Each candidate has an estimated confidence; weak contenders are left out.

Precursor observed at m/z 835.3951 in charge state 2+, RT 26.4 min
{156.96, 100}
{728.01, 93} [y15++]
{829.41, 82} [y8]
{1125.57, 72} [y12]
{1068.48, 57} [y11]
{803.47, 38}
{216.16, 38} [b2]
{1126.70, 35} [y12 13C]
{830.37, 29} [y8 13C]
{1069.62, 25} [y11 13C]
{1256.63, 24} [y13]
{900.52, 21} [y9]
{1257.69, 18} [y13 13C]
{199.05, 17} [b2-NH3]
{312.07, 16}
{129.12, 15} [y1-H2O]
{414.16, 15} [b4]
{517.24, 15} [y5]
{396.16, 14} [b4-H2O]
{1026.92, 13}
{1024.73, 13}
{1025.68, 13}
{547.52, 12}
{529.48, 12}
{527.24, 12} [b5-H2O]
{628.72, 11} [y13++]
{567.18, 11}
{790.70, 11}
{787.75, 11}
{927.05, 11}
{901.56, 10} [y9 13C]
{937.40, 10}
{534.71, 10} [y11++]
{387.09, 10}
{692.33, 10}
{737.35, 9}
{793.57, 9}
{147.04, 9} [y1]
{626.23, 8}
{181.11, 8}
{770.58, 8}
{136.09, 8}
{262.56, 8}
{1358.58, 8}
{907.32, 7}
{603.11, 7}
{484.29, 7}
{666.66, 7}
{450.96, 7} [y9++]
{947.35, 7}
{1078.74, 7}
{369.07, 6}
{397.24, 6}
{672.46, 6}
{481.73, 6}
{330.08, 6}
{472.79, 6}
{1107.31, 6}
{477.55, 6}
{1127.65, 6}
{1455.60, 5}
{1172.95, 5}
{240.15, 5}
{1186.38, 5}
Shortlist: {"TNPTMGPAAPSQGPTDK": "99%"}
Molecular formula: C69H112N20O26S
Monoisotopic mass: 1668.7777 Da
Mass error: -1.2 ppm
Matched intensity: 57%
Taxon: Mus musculus
Measured neutral mass: 1668.776 Da
Residues the ladder does not order: T1-N2, P3-T4, P7-A8, P10-Q12, G13-D16

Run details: The biological source of the sample is Mus musculus. The study seeks binding partners of the synaptic protein CTNND2 (delta-catenin) in developing synapses. Synaptic membrane fractions from postnatal day 15 mouse brains were immunoprecipitated with an anti-CTNND2 antibody or control rabbit IgG, and the bound proteins were identified by LC-MS/MS. Experimental condition: strain: Swiss; material: brain synaptic membrane fraction; time: postnatal day 15. Digestion was done with trypsin. The spectra come from Orbitrap Fusion, and fragmentation was by HCD. Low-resolution MS/MS; allow 0.5 m/z on fragment masses.